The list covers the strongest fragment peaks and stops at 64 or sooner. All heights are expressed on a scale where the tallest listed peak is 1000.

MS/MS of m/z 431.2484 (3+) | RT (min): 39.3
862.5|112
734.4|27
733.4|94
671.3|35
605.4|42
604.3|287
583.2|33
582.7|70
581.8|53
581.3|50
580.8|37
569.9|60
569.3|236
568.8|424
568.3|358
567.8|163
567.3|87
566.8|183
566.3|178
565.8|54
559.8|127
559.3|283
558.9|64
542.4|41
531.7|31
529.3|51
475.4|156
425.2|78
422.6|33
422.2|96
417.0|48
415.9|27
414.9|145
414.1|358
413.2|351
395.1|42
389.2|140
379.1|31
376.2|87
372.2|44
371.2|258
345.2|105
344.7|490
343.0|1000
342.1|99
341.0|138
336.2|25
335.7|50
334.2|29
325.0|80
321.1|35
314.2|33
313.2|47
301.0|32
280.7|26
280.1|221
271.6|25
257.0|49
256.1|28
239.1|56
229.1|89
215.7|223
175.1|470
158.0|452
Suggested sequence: (+304.21)-AVEEEVRR - firm
PTMs: a TMTpro tag on the N-terminus
Molecular formula: C48[13C]7H95N15[15N]2O18
Error: +1.3 ppm
Explained intensity: 29%
Bonds covered: 6 of 7
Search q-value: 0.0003
Precursor neutral mass: 1290.723 Da
Order not shown by the fragments: V6-R7
Matched peaks:
862.5|112 "b5+"
734.4|27 "b4+ isotope"
733.4|94 "b4+"
671.3|35 "unknown"
605.4|42 "b3+ isotope"
604.3|287 "b3+"
583.2|33 "unknown"
582.7|70 "unknown"
581.8|53 "unknown"
581.3|50 "unknown"
580.8|37 "unknown"
569.9|60 "unknown"
569.3|236 "unknown"
568.8|424 "unknown"
568.3|358 "unknown"
567.8|163 "unknown"
567.3|87 "unknown"
566.8|183 "unknown"
566.3|178 "unknown"
565.8|54 "unknown"
559.8|127 "unknown"
559.3|283 "y4+ or b7++"
558.9|64 "unknown"
542.4|41 "unknown"
531.7|31 "unknown"
529.3|51 "unknown"
475.4|156 "b2+"
425.2|78 "unknown"
422.6|33 "unknown"
422.2|96 "unknown"
417.0|48 "unknown"
415.9|27 "unknown"
414.9|145 "unknown"
414.1|358 "unknown"
413.2|351 "unknown"
395.1|42 "unknown"
389.2|140 "unknown"
379.1|31 "unknown"
376.2|87 "b1+"
372.2|44 "unknown"
371.2|258 "unknown"
345.2|105 "unknown"
344.7|490 "y5++"
343.0|1000 "unknown"
342.1|99 "unknown"
341.0|138 "unknown"
336.2|25 "unknown"
335.7|50 "unknown"
334.2|29 "unknown"
325.0|80 "unknown"
321.1|35 "unknown"
314.2|33 "unknown"
313.2|47 "y2-H2O+"
301.0|32 "unknown"
280.7|26 "unknown"
280.1|221 "y4++"
271.6|25 "unknown"
257.0|49 "unknown"
256.1|28 "unknown"
239.1|56 "unknown"
229.1|89 "unknown"
215.7|223 "y3++"
175.1|470 "y1+"
158.0|452 "unknown"

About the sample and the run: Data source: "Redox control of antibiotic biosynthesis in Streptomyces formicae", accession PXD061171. The sample originates from Streptomyces formicae. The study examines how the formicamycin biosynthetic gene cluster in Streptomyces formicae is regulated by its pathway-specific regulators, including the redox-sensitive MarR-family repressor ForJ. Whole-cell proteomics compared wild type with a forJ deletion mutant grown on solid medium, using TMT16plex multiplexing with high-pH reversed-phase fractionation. enzyme=trypsin. Instrument = Orbitrap Eclipse; fragmentation = CID. Expect fragment mass errors of up to 0.5 m/z.